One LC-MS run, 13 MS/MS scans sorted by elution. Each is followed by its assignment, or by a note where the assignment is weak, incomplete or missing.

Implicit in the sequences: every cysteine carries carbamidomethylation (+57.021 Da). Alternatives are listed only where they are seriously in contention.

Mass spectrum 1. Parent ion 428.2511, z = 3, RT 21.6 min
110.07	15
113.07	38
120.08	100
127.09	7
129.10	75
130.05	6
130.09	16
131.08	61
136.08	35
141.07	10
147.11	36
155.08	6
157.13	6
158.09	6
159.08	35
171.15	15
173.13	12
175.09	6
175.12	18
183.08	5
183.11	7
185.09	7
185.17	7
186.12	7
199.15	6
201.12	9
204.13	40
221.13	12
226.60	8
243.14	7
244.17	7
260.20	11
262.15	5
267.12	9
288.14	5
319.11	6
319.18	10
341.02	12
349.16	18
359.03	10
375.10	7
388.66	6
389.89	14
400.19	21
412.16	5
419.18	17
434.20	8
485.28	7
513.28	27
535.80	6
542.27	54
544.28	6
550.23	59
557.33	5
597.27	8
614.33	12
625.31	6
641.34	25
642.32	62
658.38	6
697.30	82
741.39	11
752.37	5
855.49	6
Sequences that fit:
#1 LAKDPEQGALLK (about even)
Observed mass: 1281.731 Da
Ion assignments:
110.07	15	?
113.07	38	?
120.08	100	?
127.09	7	?
129.10	75	y1-18
130.05	6	?
130.09	16	y1-17
131.08	61	?
136.08	35	?
141.07	10	?
147.11	36	y1
155.08	6	?
157.13	6	a2
158.09	6	?
159.08	35	?
171.15	15	?
173.13	12	?
175.09	6	?
175.12	18	?
183.08	5	?
183.11	7	?
185.09	7	?
185.17	7	?
186.12	7	?
199.15	6	?
201.12	9	?
204.13	40	?
221.13	12	?
226.60	8	?
243.14	7	?
244.17	7	?
260.20	11	y2
262.15	5	?
267.12	9	?
288.14	5	?
319.11	6	?
319.18	10	?
341.02	12	?
349.16	18	?
359.03	10	?
375.10	7	?
388.66	6	?
389.89	14	?
400.19	21	?
412.16	5	?
419.18	17	?
434.20	8	?
485.28	7	?
513.28	27	?
535.80	6	?
542.27	54	?
544.28	6	?
550.23	59	?
557.33	5	?
597.27	8	?
614.33	12	?
625.31	6	?
641.34	25	?
642.32	62	?
658.38	6	?
697.30	82	?
741.39	11	?
752.37	5	?
855.49	6	y8

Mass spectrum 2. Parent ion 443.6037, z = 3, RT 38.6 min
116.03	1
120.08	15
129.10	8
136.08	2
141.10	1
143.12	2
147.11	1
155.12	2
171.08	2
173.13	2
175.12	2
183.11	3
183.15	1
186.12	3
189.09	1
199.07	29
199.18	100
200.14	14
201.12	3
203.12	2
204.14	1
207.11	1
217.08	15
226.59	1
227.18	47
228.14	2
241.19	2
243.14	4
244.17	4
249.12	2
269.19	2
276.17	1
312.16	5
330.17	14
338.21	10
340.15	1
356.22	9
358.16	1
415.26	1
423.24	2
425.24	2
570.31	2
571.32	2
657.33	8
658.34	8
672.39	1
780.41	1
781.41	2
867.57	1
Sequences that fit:
#1 FEGKPLVQILGK (about even)
Observed mass: 1327.789 Da
Ion assignments:
116.03	1	?
120.08	15	imm(F)
129.10	8	y1-18
136.08	2	?
141.10	1	?
143.12	2	?
147.11	1	y1
155.12	2	?
171.08	2	?
173.13	2	?
175.12	2	?
183.11	3	?
183.15	1	?
186.12	3	y2-18
189.09	1	?
199.07	29	?
199.18	100	?
200.14	14	?
201.12	3	?
203.12	2	?
204.14	1	y2
207.11	1	?
217.08	15	?
226.59	1	?
227.18	47	?
228.14	2	?
241.19	2	?
243.14	4	?
244.17	4	?
249.12	2	a2
269.19	2	?
276.17	1	?
312.16	5	?
330.17	14	?
338.21	10	?
340.15	1	?
356.22	9	?
358.16	1	?
415.26	1	?
423.24	2	?
425.24	2	?
570.31	2	?
571.32	2	?
657.33	8	?
658.34	8	?
672.39	1	?
780.41	1	?
781.41	2	?
867.57	1	y8

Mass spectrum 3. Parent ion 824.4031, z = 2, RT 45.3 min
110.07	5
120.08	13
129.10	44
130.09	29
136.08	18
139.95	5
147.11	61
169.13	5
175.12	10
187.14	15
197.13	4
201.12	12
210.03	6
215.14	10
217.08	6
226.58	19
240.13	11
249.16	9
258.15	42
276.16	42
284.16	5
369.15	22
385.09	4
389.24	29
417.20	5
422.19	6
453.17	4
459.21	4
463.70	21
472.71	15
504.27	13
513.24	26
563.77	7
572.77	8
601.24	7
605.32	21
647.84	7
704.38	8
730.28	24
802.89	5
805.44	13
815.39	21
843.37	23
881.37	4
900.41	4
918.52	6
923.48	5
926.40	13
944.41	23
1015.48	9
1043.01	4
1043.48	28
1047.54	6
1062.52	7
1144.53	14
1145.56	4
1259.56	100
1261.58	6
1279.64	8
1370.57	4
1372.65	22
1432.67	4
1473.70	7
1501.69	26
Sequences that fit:
#1 RN(-nh3)DTMELTVTDIEK (more likely than not)
Observed mass: 1646.792 Da
Ion assignments:
110.07	5	?
120.08	13	?
129.10	44	y1-18
130.09	29	y1-17
136.08	18	?
139.95	5	?
147.11	61	y1
169.13	5	?
175.12	10	?
187.14	15	int LT-28
197.13	4	int LT-18
201.12	12	int TV
210.03	6	?
215.14	10	int LT
217.08	6	int DT
226.58	19	?
240.13	11	?
249.16	9	?
258.15	42	y2-18
276.16	42	y2
284.16	5	?
369.15	22	b3
385.09	4	?
389.24	29	y3
417.20	5	int TVTD
422.19	6	b7^2
453.17	4	b4-17
459.21	4	?
463.70	21	b8-18^2
472.71	15	b8^2
504.27	13	y4
513.24	26	b9-18^2
563.77	7	b10-18^2
572.77	8	b10^2
601.24	7	b5
605.32	21	y5
647.84	7	?
704.38	8	y6
730.28	24	b6
802.89	5	?
805.44	13	y7
815.39	21	precursor-18^2
843.37	23	b7
881.37	4	?
900.41	4	?
918.52	6	y8
923.48	5	?
926.40	13	b8-18
944.41	23	b8
1015.48	9	a9
1043.01	4	?
1043.48	28	b9
1047.54	6	y9
1062.52	7	?
1144.53	14	b10
1145.56	4	?
1259.56	100	b11
1261.58	6	?
1279.64	8	y11
1370.57	4	?
1372.65	22	b12
1432.67	4	?
1473.70	7	y13-18
1501.69	26	b13

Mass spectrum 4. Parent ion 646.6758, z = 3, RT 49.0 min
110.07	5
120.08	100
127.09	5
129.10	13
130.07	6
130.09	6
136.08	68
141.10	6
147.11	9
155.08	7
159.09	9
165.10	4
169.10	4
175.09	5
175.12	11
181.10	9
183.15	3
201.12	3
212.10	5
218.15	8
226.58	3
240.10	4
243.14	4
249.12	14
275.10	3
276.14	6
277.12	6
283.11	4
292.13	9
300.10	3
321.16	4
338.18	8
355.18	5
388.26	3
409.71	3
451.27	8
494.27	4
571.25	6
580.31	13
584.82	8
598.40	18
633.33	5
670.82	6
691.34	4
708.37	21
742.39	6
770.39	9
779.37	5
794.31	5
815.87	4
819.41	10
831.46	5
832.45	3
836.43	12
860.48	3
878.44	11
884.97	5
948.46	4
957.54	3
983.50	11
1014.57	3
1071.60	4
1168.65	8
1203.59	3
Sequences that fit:
#1 FEDKLHPGGPFDPLGLAK (almost certain)
Backbone bonds with an ion: 11 of 17
Observed mass: 1937.006 Da
Ion assignments:
110.07	5	imm(H)
120.08	100	imm(F)
127.09	5	?
129.10	13	y1-18
130.07	6	?
130.09	6	y1-17
136.08	68	?
141.10	6	?
147.11	9	y1
155.08	7	?
159.09	9	?
165.10	4	?
169.10	4	?
175.09	5	?
175.12	11	?
181.10	9	?
183.15	3	?
201.12	3	y2-17
212.10	5	int PGG
218.15	8	y2
226.58	3	?
240.10	4	?
243.14	4	?
249.12	14	a2
275.10	3	?
276.14	6	?
277.12	6	b2
283.11	4	?
292.13	9	?
300.10	3	?
321.16	4	?
338.18	8	?
355.18	5	?
388.26	3	y4
409.71	3	?
451.27	8	?
494.27	4	int DKLH
571.25	6	int PGGPFD
580.31	13	?
584.82	8	y12^2
598.40	18	y6
633.33	5	b5
670.82	6	b12^2
691.34	4	?
708.37	21	?
742.39	6	a6
770.39	9	b6
779.37	5	?
794.31	5	?
815.87	4	?
819.41	10	?
831.46	5	y16^2
832.45	3	?
836.43	12	?
860.48	3	y8
878.44	11	?
884.97	5	?
948.46	4	?
957.54	3	y9
983.50	11	?
1014.57	3	y10
1071.60	4	y11
1168.65	8	y12
1203.59	3	?

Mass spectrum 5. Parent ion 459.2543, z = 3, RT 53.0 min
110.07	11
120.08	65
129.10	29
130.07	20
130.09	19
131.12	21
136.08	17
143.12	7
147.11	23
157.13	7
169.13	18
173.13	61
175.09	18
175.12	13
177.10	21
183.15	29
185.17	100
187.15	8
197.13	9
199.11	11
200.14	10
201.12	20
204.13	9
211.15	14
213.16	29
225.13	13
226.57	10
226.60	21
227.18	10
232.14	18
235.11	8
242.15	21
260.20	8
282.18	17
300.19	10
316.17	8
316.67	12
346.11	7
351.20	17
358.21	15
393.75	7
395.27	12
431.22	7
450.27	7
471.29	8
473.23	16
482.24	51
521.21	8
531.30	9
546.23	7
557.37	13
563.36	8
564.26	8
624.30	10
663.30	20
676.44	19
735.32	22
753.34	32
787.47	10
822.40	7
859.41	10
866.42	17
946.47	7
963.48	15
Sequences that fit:
#1 VISIPLEELPNK + an aluminium ion in place of three protons (+23.958 Da) (site open) (highly likely)
Observed mass: 1374.741 Da
Ion assignments:
110.07	11	?
120.08	65	?
129.10	29	y1-18
130.07	20	?
130.09	19	y1-17
131.12	21	?
136.08	17	?
143.12	7	?
147.11	23	y1
157.13	7	?
169.13	18	?
173.13	61	?
175.09	18	?
175.12	13	?
177.10	21	?
183.15	29	?
185.17	100	a2
187.15	8	?
197.13	9	?
199.11	11	?
200.14	10	?
201.12	20	?
204.13	9	?
211.15	14	?
213.16	29	b2
225.13	13	?
226.57	10	?
226.60	21	?
227.18	10	?
232.14	18	?
235.11	8	?
242.15	21	?
260.20	8	?
282.18	17	b3-18
300.19	10	b3
316.17	8	?
316.67	12	?
346.11	7	?
351.20	17	?
358.21	15	y3
393.75	7	?
395.27	12	b4-18
431.22	7	?
450.27	7	?
471.29	8	y4
473.23	16	y8-18^2
482.24	51	y8^2
521.21	8	?
531.30	9	?
546.23	7	?
557.37	13	?
563.36	8	?
564.26	8	?
624.30	10	y5
663.30	20	?
676.44	19	?
735.32	22	y6-18
753.34	32	y6
787.47	10	?
822.40	7	?
859.41	10	?
866.42	17	y7
946.47	7	?
963.48	15	y8

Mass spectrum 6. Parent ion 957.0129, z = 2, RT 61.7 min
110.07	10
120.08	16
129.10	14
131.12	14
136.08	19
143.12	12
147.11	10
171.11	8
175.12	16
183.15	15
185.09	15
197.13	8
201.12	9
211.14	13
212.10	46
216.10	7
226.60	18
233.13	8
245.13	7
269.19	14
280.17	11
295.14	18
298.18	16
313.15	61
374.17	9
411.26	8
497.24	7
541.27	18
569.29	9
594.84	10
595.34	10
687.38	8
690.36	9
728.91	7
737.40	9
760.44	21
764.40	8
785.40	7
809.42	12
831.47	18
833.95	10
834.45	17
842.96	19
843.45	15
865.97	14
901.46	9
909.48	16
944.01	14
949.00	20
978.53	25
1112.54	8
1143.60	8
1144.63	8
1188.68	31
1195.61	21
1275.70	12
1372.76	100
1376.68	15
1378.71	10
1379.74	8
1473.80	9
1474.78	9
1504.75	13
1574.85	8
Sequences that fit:
#1 LDPNTPSPIFAGSTGGLLR (almost certain)
Backbone bonds with an ion: 9 of 18
Observed mass: 1912.011 Da
Ion assignments:
110.07	10	?
120.08	16	imm(F)
129.10	14	?
131.12	14	?
136.08	19	?
143.12	12	?
147.11	10	?
171.11	8	?
175.12	16	y1
183.15	15	?
185.09	15	?
197.13	8	?
201.12	9	a2
211.14	13	?
212.10	46	?
216.10	7	int AGS
226.60	18	?
233.13	8	?
245.13	7	?
269.19	14	?
280.17	11	?
295.14	18	int PNT-18
298.18	16	a3
313.15	61	int PNT
374.17	9	?
411.26	8	?
497.24	7	int PNTPS
541.27	18	b5
569.29	9	?
594.84	10	y12^2
595.34	10	y12^2 M+1
687.38	8	?
690.36	9	?
728.91	7	y15-17^2
737.40	9	y15^2
760.44	21	y8
764.40	8	?
785.40	7	?
809.42	12	?
831.47	18	y9
833.95	10	y17-18^2
834.45	17	y17-17^2
842.96	19	y17^2
843.45	15	?
865.97	14	?
901.46	9	?
909.48	16	?
944.01	14	?
949.00	20	?
978.53	25	y10
1112.54	8	?
1143.60	8	?
1144.63	8	?
1188.68	31	y12
1195.61	21	?
1275.70	12	y13
1372.76	100	y14
1376.68	15	?
1378.71	10	?
1379.74	8	?
1473.80	9	y15
1474.78	9	?
1504.75	13	?
1574.85	8	?

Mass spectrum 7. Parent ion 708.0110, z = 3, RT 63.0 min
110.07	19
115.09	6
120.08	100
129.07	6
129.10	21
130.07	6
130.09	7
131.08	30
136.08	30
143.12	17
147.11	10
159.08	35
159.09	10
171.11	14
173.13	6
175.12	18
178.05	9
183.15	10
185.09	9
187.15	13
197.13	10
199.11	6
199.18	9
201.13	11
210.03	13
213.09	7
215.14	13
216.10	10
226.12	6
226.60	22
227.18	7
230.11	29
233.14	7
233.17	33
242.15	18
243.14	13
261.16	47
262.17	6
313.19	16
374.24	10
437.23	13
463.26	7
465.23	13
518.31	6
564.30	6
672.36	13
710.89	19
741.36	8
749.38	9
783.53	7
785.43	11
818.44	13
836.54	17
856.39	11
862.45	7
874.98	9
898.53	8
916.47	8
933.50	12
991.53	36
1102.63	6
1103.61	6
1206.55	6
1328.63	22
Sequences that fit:
#1 SAAVGGNHVPDLFDMFGSTAK selected as M+1 (highly likely)
Backbone bonds with an ion: 7 of 20
Observed mass: 2121.011 Da (M+1 peak)
Ion assignments:
110.07	19	imm(H)
115.09	6	?
120.08	100	imm(F)
129.07	6	?
129.10	21	y1-18
130.07	6	?
130.09	7	y1-17
131.08	30	a2
136.08	30	?
143.12	17	?
147.11	10	y1
159.08	35	b2
159.09	10	?
171.11	14	?
173.13	6	?
175.12	18	?
178.05	9	?
183.15	10	?
185.09	9	?
187.15	13	?
197.13	10	?
199.11	6	?
199.18	9	?
201.13	11	y2-17
210.03	13	?
213.09	7	?
215.14	13	?
216.10	10	?
226.12	6	?
226.60	22	?
227.18	7	?
230.11	29	b3
233.14	7	?
233.17	33	?
242.15	18	int AAV
243.14	13	?
261.16	47	?
262.17	6	?
313.19	16	?
374.24	10	?
437.23	13	?
463.26	7	y5
465.23	13	?
518.31	6	?
564.30	6	?
672.36	13	?
710.89	19	?
741.36	8	y7
749.38	9	?
783.53	7	?
785.43	11	?
818.44	13	?
836.54	17	?
856.39	11	y8
862.45	7	?
874.98	9	?
898.53	8	?
916.47	8	?
933.50	12	?
991.53	36	?
1102.63	6	?
1103.61	6	?
1206.55	6	?
1328.63	22	y12

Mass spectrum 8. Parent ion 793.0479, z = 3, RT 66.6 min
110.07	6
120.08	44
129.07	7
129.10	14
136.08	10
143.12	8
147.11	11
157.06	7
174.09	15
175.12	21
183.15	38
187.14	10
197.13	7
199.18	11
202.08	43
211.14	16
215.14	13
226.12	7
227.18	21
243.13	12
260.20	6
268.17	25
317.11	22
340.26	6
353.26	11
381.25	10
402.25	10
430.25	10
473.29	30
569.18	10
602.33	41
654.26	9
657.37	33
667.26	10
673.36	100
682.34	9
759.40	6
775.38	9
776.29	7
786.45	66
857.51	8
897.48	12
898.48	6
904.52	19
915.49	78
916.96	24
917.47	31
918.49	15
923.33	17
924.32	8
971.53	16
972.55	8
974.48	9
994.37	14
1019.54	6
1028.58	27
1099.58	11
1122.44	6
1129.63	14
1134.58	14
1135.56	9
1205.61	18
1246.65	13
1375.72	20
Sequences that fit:
#1 NSDIDPQEAQQTLEIAEANLR and a sodium ion in place of a proton (+21.982 Da), position not fixed by the fragments (highly likely)
Species: Arabidopsis thaliana
Observed mass: 2376.122 Da
Ion assignments:
110.07	6	?
120.08	44	?
129.07	7	?
129.10	14	?
136.08	10	?
143.12	8	?
147.11	11	?
157.06	7	?
174.09	15	a2
175.12	21	y1
183.15	38	?
187.14	10	int TL-28
197.13	7	int TL-18
199.18	11	?
202.08	43	b2
211.14	16	?
215.14	13	int TL
226.12	7	int PQ
227.18	21	?
243.13	12	int LE
260.20	6	?
268.17	25	?
317.11	22	b3
340.26	6	?
353.26	11	?
381.25	10	?
402.25	10	y3
430.25	10	?
473.29	30	y4
569.18	10	?
602.33	41	y5
654.26	9	?
657.37	33	?
667.26	10	?
673.36	100	y6
682.34	9	?
759.40	6	?
775.38	9	?
776.29	7	?
786.45	66	y7
857.51	8	?
897.48	12	y8-18
898.48	6	y8-17
904.52	19	?
915.49	78	y8
916.96	24	y16^2
917.47	31	y16^2 M+1
918.49	15	?
923.33	17	?
924.32	8	?
971.53	16	?
972.55	8	?
974.48	9	y17^2
994.37	14	?
1019.54	6	?
1028.58	27	y9
1099.58	11	?
1122.44	6	?
1129.63	14	y10
1134.58	14	?
1135.56	9	?
1205.61	18	?
1246.65	13	?
1375.72	20	?

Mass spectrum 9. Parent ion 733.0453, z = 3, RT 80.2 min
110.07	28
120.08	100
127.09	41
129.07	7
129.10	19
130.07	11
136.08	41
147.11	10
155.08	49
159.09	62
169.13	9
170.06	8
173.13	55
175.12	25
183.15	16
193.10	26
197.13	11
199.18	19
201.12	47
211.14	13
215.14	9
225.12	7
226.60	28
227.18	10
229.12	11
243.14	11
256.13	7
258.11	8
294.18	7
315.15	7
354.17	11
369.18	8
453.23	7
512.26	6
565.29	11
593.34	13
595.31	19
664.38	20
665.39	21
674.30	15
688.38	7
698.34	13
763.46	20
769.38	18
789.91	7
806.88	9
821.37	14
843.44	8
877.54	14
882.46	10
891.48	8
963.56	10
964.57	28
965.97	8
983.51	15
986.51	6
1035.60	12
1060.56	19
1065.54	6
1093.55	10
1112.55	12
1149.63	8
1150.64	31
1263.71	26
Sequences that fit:
#1 AHGFNFFPGTDSIEVLAVFK selected as M+1 (about even)
Observed mass: 2196.114 Da (M+1 peak)
Ion assignments:
110.07	28	imm(H)
120.08	100	imm(F)
127.09	41	?
129.07	7	?
129.10	19	y1-18
130.07	11	?
136.08	41	?
147.11	10	y1
155.08	49	?
159.09	62	?
169.13	9	?
170.06	8	?
173.13	55	?
175.12	25	?
183.15	16	?
193.10	26	?
197.13	11	y3^2
199.18	19	?
201.12	47	?
211.14	13	?
215.14	9	?
225.12	7	?
226.60	28	?
227.18	10	?
229.12	11	?
243.14	11	?
256.13	7	?
258.11	8	?
294.18	7	y2
315.15	7	?
354.17	11	?
369.18	8	?
453.23	7	?
512.26	6	?
565.29	11	?
593.34	13	?
595.31	19	?
664.38	20	?
665.39	21	?
674.30	15	b6
688.38	7	y13^2
698.34	13	?
763.46	20	?
769.38	18	?
789.91	7	?
806.88	9	?
821.37	14	b7
843.44	8	?
877.54	14	?
882.46	10	?
891.48	8	?
963.56	10	?
964.57	28	?
965.97	8	?
983.51	15	?
986.51	6	?
1035.60	12	?
1060.56	19	?
1065.54	6	?
1093.55	10	?
1112.55	12	?
1149.63	8	?
1150.64	31	?
1263.71	26	?

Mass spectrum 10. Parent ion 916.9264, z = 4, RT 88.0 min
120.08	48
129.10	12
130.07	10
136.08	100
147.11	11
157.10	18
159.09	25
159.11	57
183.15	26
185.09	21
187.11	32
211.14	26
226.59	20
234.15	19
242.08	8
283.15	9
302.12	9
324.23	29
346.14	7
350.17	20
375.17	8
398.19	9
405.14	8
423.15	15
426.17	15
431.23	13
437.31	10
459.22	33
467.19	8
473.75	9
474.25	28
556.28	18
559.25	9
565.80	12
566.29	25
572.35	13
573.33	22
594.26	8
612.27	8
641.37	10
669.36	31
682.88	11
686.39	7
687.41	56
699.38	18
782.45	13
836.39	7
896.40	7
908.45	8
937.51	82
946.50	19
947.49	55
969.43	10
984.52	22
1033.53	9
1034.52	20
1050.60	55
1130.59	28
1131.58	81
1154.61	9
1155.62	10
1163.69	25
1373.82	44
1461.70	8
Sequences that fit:
#1 SVYFDLEDLGNTTGQWDVYGSDAPSPYNPLQ(deam)SK (less likely)
#2 SVYFDLEDLGNTTGQWDVYGSDAPSPYNPLQSK selected as M+1 (less likely)
#3 SVYFDLEDLGNTTGQWDVYGSDAPSPYN(deam)PLQSK (less likely)
Observed mass: 3663.676 Da
Ion assignments (first sequence):
120.08	48	imm(F)
129.10	12	y1-18
130.07	10	?
136.08	100	imm(Y)
147.11	11	y1
157.10	18	int PS-28
159.09	25	imm(W)
159.11	57	a2
183.15	26	int PL-28
185.09	21	int PS
187.11	32	b2
211.14	26	int PL
226.59	20	?
234.15	19	y2
242.08	8	?
283.15	9	?
302.12	9	int WD
324.23	29	?
346.14	7	?
350.17	20	b3
375.17	8	int PYN
398.19	9	?
405.14	8	?
423.15	15	int YGSD
426.17	15	int YFD
431.23	13	?
437.31	10	?
459.22	33	?
467.19	8	?
473.75	9	?
474.25	28	y8^2
556.28	18	?
559.25	9	int PSPYN
565.80	12	?
566.29	25	y10^2
572.35	13	?
573.33	22	y5
594.26	8	b5-18
612.27	8	b5
641.37	10	?
669.36	31	y6-18
682.88	11	?
686.39	7	?
687.41	56	?
699.38	18	?
782.45	13	?
836.39	7	b7-18
896.40	7	?
908.45	8	?
937.51	82	?
946.50	19	?
947.49	55	y8
969.43	10	b8
984.52	22	?
1033.53	9	?
1034.52	20	y9
1050.60	55	?
1130.59	28	?
1131.58	81	y10
1154.61	9	?
1155.62	10	?
1163.69	25	?
1373.82	44	?
1461.70	8	y14

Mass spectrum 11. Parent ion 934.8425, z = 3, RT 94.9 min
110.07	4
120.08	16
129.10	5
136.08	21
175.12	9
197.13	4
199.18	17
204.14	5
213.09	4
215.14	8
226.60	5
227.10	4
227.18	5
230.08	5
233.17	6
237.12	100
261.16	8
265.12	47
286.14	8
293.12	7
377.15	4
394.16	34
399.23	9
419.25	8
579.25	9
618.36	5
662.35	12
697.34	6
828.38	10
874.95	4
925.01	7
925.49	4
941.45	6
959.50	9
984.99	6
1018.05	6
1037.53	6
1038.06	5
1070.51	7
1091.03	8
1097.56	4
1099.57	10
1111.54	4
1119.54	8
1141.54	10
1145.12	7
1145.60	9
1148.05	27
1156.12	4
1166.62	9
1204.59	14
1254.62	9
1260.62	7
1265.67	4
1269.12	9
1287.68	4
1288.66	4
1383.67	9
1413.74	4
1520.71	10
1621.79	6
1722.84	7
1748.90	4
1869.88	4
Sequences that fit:
#1 IIDGITNGVGITSFFVGEVTKYIGGSR selected as M+2 (about even)
#2 IIDGITN(deam)GVGITSFFVGEVTKYIGGSR selected as M+1 (less likely)
Observed mass: 2801.506 Da (M+2 peak)
Ion assignments (first sequence):
110.07	4	?
120.08	16	imm(F)
129.10	5	?
136.08	21	imm(Y)
175.12	9	y1
197.13	4	?
199.18	17	a2
204.14	5	?
213.09	4	?
215.14	8	?
226.60	5	?
227.10	4	?
227.18	5	b2
230.08	5	?
233.17	6	?
237.12	100	?
261.16	8	?
265.12	47	?
286.14	8	?
293.12	7	?
377.15	4	?
394.16	34	?
399.23	9	b4
419.25	8	?
579.25	9	?
618.36	5	?
662.35	12	?
697.34	6	?
828.38	10	?
874.95	4	?
925.01	7	?
925.49	4	?
941.45	6	?
959.50	9	y18^2
984.99	6	?
1018.05	6	?
1037.53	6	y20^2
1038.06	5	?
1070.51	7	?
1091.03	8	?
1097.56	4	?
1099.57	10	?
1111.54	4	?
1119.54	8	?
1141.54	10	?
1145.12	7	?
1145.60	9	?
1148.05	27	?
1156.12	4	?
1166.62	9	y11
1204.59	14	?
1254.62	9	?
1260.62	7	?
1265.67	4	y12
1269.12	9	?
1287.68	4	y25^2
1288.66	4	?
1383.67	9	?
1413.74	4	?
1520.71	10	?
1621.79	6	?
1722.84	7	?
1748.90	4	?
1869.88	4	?

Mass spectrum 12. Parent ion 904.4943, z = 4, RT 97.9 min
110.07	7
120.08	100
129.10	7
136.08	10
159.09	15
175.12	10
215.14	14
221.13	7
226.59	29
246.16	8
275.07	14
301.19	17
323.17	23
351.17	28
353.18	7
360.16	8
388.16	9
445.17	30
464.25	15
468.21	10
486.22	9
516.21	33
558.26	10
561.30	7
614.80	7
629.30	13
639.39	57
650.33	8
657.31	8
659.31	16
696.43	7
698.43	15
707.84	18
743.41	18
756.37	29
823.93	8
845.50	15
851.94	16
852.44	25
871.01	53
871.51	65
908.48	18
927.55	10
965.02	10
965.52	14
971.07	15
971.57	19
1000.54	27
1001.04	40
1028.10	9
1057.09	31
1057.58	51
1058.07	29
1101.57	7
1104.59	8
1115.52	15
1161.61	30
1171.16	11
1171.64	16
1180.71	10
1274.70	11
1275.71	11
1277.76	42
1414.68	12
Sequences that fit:
#1 FSDGHIVPDFIADFISIPN(-nh3)GVLPPVLKPGVDISR (less likely)
Observed mass: 3613.948 Da
Ion assignments:
110.07	7	imm(H)
120.08	100	imm(F)
129.10	7	?
136.08	10	?
159.09	15	?
175.12	10	y1
215.14	14	?
221.13	7	?
226.59	29	?
246.16	8	?
275.07	14	?
301.19	17	?
323.17	23	?
351.17	28	int PN(-nh3)GV
353.18	7	?
360.16	8	int PDF
388.16	9	?
445.17	30	?
464.25	15	int PN(-nh3)GVL
468.21	10	?
486.22	9	?
516.21	33	?
558.26	10	b10^2
561.30	7	int PN(-nh3)GVLP
614.80	7	b11^2
629.30	13	?
639.39	57	y12^2
650.33	8	b12^2
657.31	8	b6
659.31	16	int PDFIAD
696.43	7	?
698.43	15	?
707.84	18	b13^2
743.41	18	y7
756.37	29	b7
823.93	8	?
845.50	15	?
851.94	16	?
852.44	25	?
871.01	53	y17^2
871.51	65	y8
908.48	18	?
927.55	10	y18^2
965.02	10	?
965.52	14	?
971.07	15	y19^2
971.57	19	y19^2 M+1
1000.54	27	?
1001.04	40	?
1028.10	9	?
1057.09	31	?
1057.58	51	?
1058.07	29	?
1101.57	7	?
1104.59	8	?
1115.52	15	b10
1161.61	30	?
1171.16	11	?
1171.64	16	?
1180.71	10	y11
1274.70	11	?
1275.71	11	?
1277.76	42	y12
1414.68	12	b13

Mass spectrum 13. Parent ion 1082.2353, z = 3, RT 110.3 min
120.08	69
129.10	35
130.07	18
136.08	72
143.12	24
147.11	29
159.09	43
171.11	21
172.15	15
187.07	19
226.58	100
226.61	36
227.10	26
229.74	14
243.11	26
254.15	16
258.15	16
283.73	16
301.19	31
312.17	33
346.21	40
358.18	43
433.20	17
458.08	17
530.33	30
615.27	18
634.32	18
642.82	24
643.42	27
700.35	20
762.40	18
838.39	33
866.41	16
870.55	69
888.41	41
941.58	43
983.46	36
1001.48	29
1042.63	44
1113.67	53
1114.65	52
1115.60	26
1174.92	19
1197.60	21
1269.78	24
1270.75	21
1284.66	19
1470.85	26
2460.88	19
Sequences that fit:
#1 LGSGETLDDILTSMNQVAEGVATAGAVIALAQK selected as M+1 (highly likely)
Backbone bonds with an ion: 13 of 32
Observed mass: 3243.684 Da (M+1 peak)
Ion assignments:
120.08	69	?
129.10	35	y1-18
130.07	18	?
136.08	72	?
143.12	24	a2
147.11	29	y1
159.09	43	?
171.11	21	b2
172.15	15	?
187.07	19	?
226.58	100	?
226.61	36	?
227.10	26	?
229.74	14	?
243.11	26	?
254.15	16	?
258.15	16	b3
283.73	16	?
301.19	31	?
312.17	33	?
346.21	40	y3
358.18	43	?
433.20	17	?
458.08	17	?
530.33	30	y5
615.27	18	?
634.32	18	?
642.82	24	?
643.42	27	y6
700.35	20	?
762.40	18	?
838.39	33	?
866.41	16	?
870.55	69	y9
888.41	41	b9
941.58	43	y10
983.46	36	b10-18
1001.48	29	b10
1042.63	44	y11
1113.67	53	y12
1114.65	52	?
1115.60	26	?
1174.92	19	?
1197.60	21	b12-18
1269.78	24	y14
1270.75	21	?
1284.66	19	y26-18^2
1470.85	26	?
2460.88	19	?

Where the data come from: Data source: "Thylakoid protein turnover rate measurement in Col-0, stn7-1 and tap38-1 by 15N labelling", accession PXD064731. The sample comes from Arabidopsis thaliana. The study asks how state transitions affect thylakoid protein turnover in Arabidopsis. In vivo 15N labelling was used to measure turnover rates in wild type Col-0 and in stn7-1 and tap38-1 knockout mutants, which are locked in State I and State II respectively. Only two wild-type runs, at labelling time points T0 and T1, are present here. Recorded for this sample: strain: Col-0; genotype: wild type; treatment: 15N metabolic labelling. Peptides were produced with trypsin as the protease. How were the spectra acquired? On Orbitrap Exploris 240, using HCD.